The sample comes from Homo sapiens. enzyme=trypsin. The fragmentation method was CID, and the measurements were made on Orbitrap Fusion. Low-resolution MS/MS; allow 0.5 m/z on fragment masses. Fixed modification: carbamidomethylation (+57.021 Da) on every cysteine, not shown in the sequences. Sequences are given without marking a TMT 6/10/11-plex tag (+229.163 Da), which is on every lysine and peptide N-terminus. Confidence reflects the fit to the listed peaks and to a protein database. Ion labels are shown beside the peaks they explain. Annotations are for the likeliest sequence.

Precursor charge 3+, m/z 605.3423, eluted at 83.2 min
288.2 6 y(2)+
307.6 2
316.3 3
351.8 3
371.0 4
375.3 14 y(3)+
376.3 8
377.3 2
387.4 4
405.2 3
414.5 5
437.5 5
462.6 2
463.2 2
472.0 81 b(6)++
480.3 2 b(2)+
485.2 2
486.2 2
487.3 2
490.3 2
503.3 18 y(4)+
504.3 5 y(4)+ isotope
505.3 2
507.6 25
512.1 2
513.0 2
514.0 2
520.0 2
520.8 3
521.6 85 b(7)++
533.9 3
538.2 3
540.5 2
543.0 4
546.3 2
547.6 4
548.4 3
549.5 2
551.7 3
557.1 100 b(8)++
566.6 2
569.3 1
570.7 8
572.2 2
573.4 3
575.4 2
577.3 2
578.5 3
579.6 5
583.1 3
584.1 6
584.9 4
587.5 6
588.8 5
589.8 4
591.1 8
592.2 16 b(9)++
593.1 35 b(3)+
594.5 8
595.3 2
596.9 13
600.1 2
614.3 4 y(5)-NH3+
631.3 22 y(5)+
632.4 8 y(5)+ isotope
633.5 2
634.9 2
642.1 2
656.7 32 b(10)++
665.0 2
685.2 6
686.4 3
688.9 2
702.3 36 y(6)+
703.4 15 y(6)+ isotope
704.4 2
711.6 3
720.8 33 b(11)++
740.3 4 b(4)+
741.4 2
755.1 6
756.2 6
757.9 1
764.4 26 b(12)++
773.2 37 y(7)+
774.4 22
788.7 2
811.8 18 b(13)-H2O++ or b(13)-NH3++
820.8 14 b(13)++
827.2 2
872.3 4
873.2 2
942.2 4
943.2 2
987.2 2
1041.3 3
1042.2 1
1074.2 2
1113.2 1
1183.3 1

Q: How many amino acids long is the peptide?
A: 14 residues.

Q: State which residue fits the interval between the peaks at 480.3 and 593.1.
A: The step is 112.8; leucine or isoleucine (L/I) has residue mass 113.1 and matches it.

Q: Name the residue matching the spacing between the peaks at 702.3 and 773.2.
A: The separation is 70.9, consistent with alanine (A) at residue mass 71.0.

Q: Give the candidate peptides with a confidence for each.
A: HLLFSDVAAQQSLR
Reliability: 99%

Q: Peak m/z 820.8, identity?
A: The m/z 820.8 peak is b(13)++, meaning the first 13 residues (HLLFSDVAAQQSL), charge 2+.

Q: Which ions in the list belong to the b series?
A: b2, b3, b4, b6, b7, b8, b9, b10, b11, b12 and b13.

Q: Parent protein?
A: Leucine-rich repeat-containing protein 41 (LRRC41, Q15345), residues 202 to 215.